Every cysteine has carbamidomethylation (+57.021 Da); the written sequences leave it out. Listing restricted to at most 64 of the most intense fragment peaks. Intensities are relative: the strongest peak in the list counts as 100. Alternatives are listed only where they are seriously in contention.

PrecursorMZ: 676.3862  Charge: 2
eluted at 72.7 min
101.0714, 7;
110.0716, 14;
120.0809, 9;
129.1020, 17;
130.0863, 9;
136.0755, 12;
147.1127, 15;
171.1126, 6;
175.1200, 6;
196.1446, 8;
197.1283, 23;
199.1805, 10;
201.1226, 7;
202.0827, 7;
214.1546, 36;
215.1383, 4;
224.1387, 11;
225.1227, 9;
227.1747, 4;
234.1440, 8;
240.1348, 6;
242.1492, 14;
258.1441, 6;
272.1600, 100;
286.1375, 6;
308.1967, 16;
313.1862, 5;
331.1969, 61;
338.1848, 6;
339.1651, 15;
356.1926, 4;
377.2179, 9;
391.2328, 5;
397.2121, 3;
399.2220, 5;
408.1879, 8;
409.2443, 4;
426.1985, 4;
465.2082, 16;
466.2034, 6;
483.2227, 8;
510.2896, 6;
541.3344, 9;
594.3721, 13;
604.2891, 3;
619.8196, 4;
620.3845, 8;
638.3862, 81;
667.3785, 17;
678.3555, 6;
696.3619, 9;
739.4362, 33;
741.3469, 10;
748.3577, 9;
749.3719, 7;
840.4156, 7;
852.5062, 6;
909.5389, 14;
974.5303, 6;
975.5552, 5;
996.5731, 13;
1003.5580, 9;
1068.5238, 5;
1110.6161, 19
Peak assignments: 147.1127 (y1) | 234.1440 (y2) | 331.1969 (y3) | 541.3344 (y5) | 638.3862 (y6) | 739.4362 (y7) | 909.5389 (y9) | 996.5731 (y10) | 1110.6161 (y11) | 242.1492 (b2) | 356.1926 (b3) | 129.1020 (y1-H2O) | 130.0863 (y1-NH3) | 313.1862 (y3-H2O) | 224.1387 (b2-H2O) | 225.1227 (b2-NH3) | 338.1848 (b3-H2O) | 339.1651 (b3-NH3) | 426.1985 (b4-NH3) | 483.2227 (b5-NH3) | 696.3619 (b7-H2O) | 1003.5580 (b10-H2O) | 101.0714 (a1) | 214.1546 (a2) | 667.3785 (parent-H2O^2+) | 171.1126 (int(GI)) | 197.1283 (int(IT-H2O)) | 202.0827 (int(NS)) | 215.1383 (int(IT)) | 240.1348 (int(SGI-H2O)) | 258.1441 (int(SGI)) | 272.1600 (int(GIT)) | 308.1967 (int(PPL)) | 409.2443 (int(ITPP))
Likeliest peptide: QLNSGITPPLPSK, 90%
Molecular formula: C60H102N16O19
Theoretical neutral mass: 1350.7507 Da
Mass error: +5.3 ppm
Intensity explained: 73%
Bond coverage: 9 of 12
Protein: EF-hand calcium-binding domain-containing protein 5 (EFCAB5, A4FU69)
Protein positions: 1474-1486
Order not shown by the fragments: Q1-L2, G5-I6, P9-L10

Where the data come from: Biological source: Homo sapiens. Recorded for this sample: material: ejaculated spermatozoa. Peptides were produced with trypsin as the protease. The fragmentation method was HCD.